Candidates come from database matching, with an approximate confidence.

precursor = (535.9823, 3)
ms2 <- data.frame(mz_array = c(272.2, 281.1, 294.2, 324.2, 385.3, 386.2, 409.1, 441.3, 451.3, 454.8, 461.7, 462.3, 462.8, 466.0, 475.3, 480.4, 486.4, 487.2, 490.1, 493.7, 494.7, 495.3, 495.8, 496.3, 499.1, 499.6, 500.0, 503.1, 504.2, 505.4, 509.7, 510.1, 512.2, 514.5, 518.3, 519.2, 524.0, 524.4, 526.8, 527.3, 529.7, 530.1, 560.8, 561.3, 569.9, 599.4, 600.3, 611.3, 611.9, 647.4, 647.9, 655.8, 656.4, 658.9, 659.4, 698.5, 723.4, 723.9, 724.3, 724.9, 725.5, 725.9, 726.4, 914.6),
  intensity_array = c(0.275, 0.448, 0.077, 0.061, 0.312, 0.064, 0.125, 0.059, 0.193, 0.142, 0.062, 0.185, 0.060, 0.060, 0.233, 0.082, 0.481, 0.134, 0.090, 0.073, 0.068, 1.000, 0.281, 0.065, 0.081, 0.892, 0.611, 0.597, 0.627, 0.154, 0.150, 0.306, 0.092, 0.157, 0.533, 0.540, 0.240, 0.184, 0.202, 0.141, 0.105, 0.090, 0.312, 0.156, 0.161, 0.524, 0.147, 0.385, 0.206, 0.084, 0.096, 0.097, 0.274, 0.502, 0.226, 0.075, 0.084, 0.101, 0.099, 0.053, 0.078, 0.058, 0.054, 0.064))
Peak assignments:
ion	m/z
y2	272.2
y3	385.3
y4	486.4
y5	599.4
y6	698.5
y8++	480.4
b2	475.3
b4	647.4
b6++	454.8
b7++	504.2
b8++	560.8
b9++	611.3
b7-H2O++	495.3
b10-H2O++	658.9
precursor-H2O+++	530.1
y3 M+1	386.2
y4 M+1	487.2
y5 M+1	600.3
Best match: (tmtpro)-AVTAC(cam)TVLTLPR (fairly confident, 90%)
Elemental formula: C64[13C]7H125N17[15N]2O20S
Error: +0.4 ppm
Cleavages seen: 7 of 11
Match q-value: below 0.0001
Source protein: cAMP-binding proteins-catabolite gene activator and regulatory subunit of cAMP-dependent protein kinase (KY5_5379, A0A291QFU9)
Position in protein: 181-192
Species: Streptomyces formicae
Precursor neutral mass: 1604.925 Da

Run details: The sample was obtained from Streptomyces formicae. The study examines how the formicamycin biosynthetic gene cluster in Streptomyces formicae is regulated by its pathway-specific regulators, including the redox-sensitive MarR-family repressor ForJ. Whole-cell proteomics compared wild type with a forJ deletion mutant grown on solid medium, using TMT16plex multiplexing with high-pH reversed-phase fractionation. Digestion protease: trypsin. Instrument used: Orbitrap Eclipse. Fragmentation used: CID. Low-resolution MS/MS; allow 0.5 m/z on fragment masses.